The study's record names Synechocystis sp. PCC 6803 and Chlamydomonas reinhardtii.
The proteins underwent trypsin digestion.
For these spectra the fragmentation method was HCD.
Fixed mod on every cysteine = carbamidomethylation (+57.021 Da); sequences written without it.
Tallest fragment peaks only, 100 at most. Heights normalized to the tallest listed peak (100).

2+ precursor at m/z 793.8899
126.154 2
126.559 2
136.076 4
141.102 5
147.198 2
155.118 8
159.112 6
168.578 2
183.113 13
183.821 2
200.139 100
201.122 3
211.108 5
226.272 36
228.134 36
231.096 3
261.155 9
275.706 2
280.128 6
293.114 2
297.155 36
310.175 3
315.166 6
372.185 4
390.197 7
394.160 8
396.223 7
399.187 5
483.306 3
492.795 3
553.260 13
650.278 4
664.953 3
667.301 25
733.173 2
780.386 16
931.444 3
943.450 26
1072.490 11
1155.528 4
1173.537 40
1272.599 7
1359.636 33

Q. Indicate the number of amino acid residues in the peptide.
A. A total of 14 residues.

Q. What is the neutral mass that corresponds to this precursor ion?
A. 1585.765 Da, which is the difference m/z − 1.00728 multiplied by 2.

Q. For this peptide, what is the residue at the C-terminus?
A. Lysine, written K.

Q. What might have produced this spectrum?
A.
* NISVTEYLNYEGGK: 99%

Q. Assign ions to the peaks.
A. imm Y at 136.076; int IS-H2O at 183.113; a2 at 200.139; int IS at 201.122; b2-NH3 at 211.108; b2 at 228.134; int TE at 231.096; y3 at 261.155; int EY at 293.114; b3-H2O at 297.155; b3 at 315.166; y4-H2O at 372.185; y4 at 390.197; int TEY at 394.160; b4-H2O at 396.223; y5 at 553.260; y6-NH3 at 650.278; y6 at 667.301; y7 at 780.386; y8 at 943.450; y9 at 1072.490; y10-H2O at 1155.528; y10 at 1173.537; y11 at 1272.599; y12 at 1359.636

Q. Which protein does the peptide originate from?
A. methionine--tRNA ligase (CHLRE_02g087950v5, A0A2K3E124, Chlamydomonas reinhardtii), residues 516 to 529.

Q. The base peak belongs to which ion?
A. The peak at m/z 200.139 comes from a2, that is, the first 2 residues (NI), charge 1+, minus CO.